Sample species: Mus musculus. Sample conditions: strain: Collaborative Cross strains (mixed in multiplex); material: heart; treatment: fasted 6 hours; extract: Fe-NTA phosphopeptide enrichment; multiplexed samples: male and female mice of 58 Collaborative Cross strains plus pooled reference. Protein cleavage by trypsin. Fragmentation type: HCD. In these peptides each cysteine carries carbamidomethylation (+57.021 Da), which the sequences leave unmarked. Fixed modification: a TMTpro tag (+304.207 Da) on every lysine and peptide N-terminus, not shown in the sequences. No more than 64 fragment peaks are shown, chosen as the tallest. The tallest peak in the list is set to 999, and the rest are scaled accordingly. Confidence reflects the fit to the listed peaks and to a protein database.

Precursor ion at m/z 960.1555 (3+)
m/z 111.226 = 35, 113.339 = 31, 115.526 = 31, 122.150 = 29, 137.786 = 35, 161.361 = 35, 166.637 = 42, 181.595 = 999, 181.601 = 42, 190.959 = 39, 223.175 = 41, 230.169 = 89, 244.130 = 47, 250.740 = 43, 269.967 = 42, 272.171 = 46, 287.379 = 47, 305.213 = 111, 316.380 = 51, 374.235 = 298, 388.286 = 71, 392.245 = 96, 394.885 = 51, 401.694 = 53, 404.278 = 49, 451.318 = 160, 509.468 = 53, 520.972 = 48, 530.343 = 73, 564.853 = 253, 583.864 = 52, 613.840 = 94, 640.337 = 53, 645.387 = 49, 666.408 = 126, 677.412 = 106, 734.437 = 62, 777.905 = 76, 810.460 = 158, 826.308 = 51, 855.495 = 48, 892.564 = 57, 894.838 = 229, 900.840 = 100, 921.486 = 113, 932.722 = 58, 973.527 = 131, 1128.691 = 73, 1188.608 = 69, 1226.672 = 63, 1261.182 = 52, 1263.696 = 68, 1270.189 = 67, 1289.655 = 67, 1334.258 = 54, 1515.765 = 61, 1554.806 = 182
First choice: S(ph)PVGKS(ph)PPATGSAYGSSQK (good)
Modified residues: phosphorylation on S1 and phosphorylation on S6 | Chemical formula: C101[13C]21H201N25[15N]6O43P2 | Theoretical neutral mass: 2877.4496 Da | Source protein: Thyroid hormone receptor-associated protein 3 (Thrap3, Q569Z6) | Position in protein: 315-333 | Species: Mus musculus
Ions assigned:
305.21 → intact tag
451.32 → y1+
530.34 → b5-H3PO4++
613.84 → b6-H3PO4++
640.34 → a3+
666.41 → y3+
777.91 → y13++
810.46 → y5+
973.53 → y6+
1188.61 → y9+
1226.67 → b6-H3PO4+
1289.66 → y10+
1554.81 → y13+